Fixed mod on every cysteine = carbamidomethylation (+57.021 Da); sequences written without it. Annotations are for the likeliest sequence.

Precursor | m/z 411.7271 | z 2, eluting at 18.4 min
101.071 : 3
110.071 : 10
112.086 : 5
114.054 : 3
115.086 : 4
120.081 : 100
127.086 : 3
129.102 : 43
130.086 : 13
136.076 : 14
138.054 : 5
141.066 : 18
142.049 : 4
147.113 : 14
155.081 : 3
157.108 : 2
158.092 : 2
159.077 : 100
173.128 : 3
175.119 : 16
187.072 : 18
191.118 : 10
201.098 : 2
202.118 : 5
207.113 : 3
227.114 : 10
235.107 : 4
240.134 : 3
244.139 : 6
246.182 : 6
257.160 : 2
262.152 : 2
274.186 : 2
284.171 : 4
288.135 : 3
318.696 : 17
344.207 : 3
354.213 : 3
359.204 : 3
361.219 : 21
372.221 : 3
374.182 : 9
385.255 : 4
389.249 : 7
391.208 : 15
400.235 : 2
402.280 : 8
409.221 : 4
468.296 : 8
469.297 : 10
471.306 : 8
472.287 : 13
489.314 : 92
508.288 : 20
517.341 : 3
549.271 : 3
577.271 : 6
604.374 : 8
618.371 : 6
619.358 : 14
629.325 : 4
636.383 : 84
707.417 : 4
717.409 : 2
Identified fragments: y1 at 147.113 | y2 at 246.182 | y3 at 402.280 | y4 at 489.314 | y5 at 636.383 | y5(2+) at 318.696 | y6 at 707.417 | y6(2+) at 354.213 | b2 at 187.072 | b5 at 577.271 | y1-18 at 129.102 | y1-17 at 130.086 | y3-17 at 385.255 | y4-18 at 471.306 | y4-17 at 472.287 | y5-18 at 618.371 | y5-17 at 619.358 | a2 at 159.077 | int. FS-28 at 207.113 | int. FS at 235.107 | int. SR at 244.139 | int. FSR at 391.208 | imm(R-17) at 112.086 | imm(F) at 120.081
Putative IDs:
  DAFSRVK (prob. 0.99)
Mods: none
Calculated monoisotopic mass: 821.4396 Da
Precursor mass error: +0.1 ppm
Intensity explained: 71%
Bonds covered: 6 of 6
Stretches of unproven order: none

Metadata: The sample: run type: standard. The technique used to fragment the peptides was HCD. The peptides are synthetic standards.